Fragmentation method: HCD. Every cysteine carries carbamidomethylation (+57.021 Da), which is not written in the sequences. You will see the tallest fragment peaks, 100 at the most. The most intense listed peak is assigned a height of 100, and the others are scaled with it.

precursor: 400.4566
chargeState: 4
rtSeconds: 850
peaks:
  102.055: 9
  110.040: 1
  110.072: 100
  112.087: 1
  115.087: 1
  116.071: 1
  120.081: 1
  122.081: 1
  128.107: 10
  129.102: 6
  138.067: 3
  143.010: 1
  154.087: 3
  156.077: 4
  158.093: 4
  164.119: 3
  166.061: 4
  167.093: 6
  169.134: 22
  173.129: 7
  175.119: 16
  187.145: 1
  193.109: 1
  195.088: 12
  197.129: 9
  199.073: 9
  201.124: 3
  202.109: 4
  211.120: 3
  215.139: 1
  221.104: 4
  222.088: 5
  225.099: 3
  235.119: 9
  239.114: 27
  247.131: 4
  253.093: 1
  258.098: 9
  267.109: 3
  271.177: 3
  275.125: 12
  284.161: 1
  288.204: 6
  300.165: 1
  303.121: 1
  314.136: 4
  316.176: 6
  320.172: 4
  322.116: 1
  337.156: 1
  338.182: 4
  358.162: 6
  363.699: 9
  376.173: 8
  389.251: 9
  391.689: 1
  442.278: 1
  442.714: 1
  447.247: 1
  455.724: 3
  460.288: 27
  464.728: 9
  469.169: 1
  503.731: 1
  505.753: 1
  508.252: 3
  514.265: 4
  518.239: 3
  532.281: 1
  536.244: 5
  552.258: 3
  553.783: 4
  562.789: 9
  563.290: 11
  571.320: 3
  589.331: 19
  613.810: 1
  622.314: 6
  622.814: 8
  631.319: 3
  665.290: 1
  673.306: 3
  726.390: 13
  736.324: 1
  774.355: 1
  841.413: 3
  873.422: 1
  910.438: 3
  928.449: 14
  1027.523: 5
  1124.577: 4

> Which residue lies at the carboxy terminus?
That is arginine (R).

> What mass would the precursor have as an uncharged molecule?
Computed: 1597.797 Da. Method: (m/z − 1.00728) × 4.

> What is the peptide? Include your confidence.
VTHHPVSDHEATLR
Match confidence: 0.99

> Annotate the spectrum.
immonium E: 102.055
immonium H: 110.072
immonium R-NH3: 112.087
y1-NH3: 158.093
int(PV-CO): 169.134
a2: 173.129
y1: 175.119
int(TL-CO): 187.145
int(PV): 197.129
b2: 201.124
int(TH-CO): 211.120
int(TL): 215.139
int(TH-H2O): 221.104
int(DH-CO): 225.099
int(HP): 235.119
int(TH): 239.114
int(HH-CO): 247.131
int(DH): 253.093
int(HE): 267.109
y2-NH3: 271.177
int(HH): 275.125
int(PVS): 284.161
y2: 288.204
b3-H2O: 320.172
b3: 338.182
int(THH-H2O): 358.162
y6 2+: 363.699
int(THH): 376.173
y3: 389.251
y4-H2O: 442.278
y8-H2O 2+: 455.724
y4: 460.288
y8 2+: 464.728
int(SDHE): 469.169
y9 2+: 514.265
int(PVSDH): 536.244
y10-H2O 2+: 553.783
y10 2+: 562.789
y10 2+ isotope: 563.290
y5-H2O: 571.320
y5: 589.331
y11-H2O 2+: 622.314
y11-H2O 2+ isotope: 622.814
y11 2+: 631.319
int(PVSDHE): 665.290
y6: 726.390
y7: 841.413
b8: 873.422
y8-H2O: 910.438
y8: 928.449
y9: 1027.523
y10: 1124.577

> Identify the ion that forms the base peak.
The ion immonium H accounts for m/z 110.072: the immonium ion of histidine.

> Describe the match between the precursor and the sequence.
Error in ppm: +0.7 (calculated m/z 400.4563).

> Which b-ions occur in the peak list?
b2, b3 and b8.